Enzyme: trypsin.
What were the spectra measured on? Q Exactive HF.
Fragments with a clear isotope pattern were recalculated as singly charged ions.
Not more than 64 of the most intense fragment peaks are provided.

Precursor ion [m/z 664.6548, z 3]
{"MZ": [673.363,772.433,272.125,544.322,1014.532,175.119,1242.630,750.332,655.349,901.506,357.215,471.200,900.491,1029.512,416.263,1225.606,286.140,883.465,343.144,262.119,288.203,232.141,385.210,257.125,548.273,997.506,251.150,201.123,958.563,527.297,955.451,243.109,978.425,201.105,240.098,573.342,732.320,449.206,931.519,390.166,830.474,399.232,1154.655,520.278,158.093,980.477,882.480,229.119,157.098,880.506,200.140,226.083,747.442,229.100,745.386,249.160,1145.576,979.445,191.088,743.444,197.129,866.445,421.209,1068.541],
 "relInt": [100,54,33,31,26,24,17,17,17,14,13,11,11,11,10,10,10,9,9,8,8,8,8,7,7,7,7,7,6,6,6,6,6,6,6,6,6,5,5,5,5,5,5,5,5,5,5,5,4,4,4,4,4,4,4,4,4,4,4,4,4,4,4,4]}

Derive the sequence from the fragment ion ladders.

Precursor m/z 664.6548 at 3+ works out to 1990.943 Da neutral mass.

From the C-terminus, the y series, with water plus one proton (19.018) as its origin:
y1 175.119: +156.101 = R
y2 288.203: +113.084 = L/I
y3 416.263: +128.060 = Q
y4 544.322: +128.059 = Q
y5 673.363: +129.041 = E
y6 772.433: +99.070 = V
y7 900.491: +128.058 = Q
y8 1014.532: +114.041 = N
y9 1145.576: +131.044 = M
y10 1242.630: +97.054 = P
Remaining mass between the last y ion and MH+: 749.32 = a gap of unknown composition

b ions, from the N-terminus, starting at a proton (1.007):
b ion 157.098: +156.091 = maybe R, or G + V; order not shown
b ion 272.125: +115.027 = D
b ion 385.210: +113.085 = L/I
b ion 548.273: +163.063 = Y
b ion 750.332: +202.059 = maybe A + M, or D + S; order not shown
b ion 978.425: +228.093 = maybe D + L/I, or E + V, or M + P, or N + N; order not shown

Sequence with mass gaps: <gap 156.091>DLY<gap 202.059>PMNQVEQQLR. L = Leu or Ile.

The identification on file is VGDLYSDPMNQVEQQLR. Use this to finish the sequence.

The gap of 156.091 is VG, calculated 156.090.
The gap of 202.059 is SD, calculated 202.059.
Peptide mass: 1990.942 Da (calculated).

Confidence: 0.99
Explained peaks: 157.098 b2 | 158.093 y1-NH3 | 175.119 y1 | 201.105 PM-CO internal | 201.123 DL-CO internal | 229.100 PM internal | 229.119 DL internal | 243.109 NQ internal | 257.125 QQ internal | 272.125 b3 | 286.140 GDL internal | 288.203 y2 | 343.144 PMN internal | 357.215 a4 | 385.210 b4 | 399.232 y3-NH3 | 416.263 y3 | 449.206 GDLY internal | 471.200 PMNQ internal | 520.278 a5 | 527.297 y4-NH3 | 544.322 y4 | 548.273 b5 | 655.349 y5-H2O | 673.363 y5 | 732.320 b7-H2O | 750.332 b7 | 772.433 y6 | 882.480 y7-H2O | 883.465 y7-NH3 | 900.491 y7 | 978.425 b9 | 997.506 y8-NH3 | 1014.532 y8 | 1145.576 y9 | 1225.606 y10-NH3 | 1242.630 y10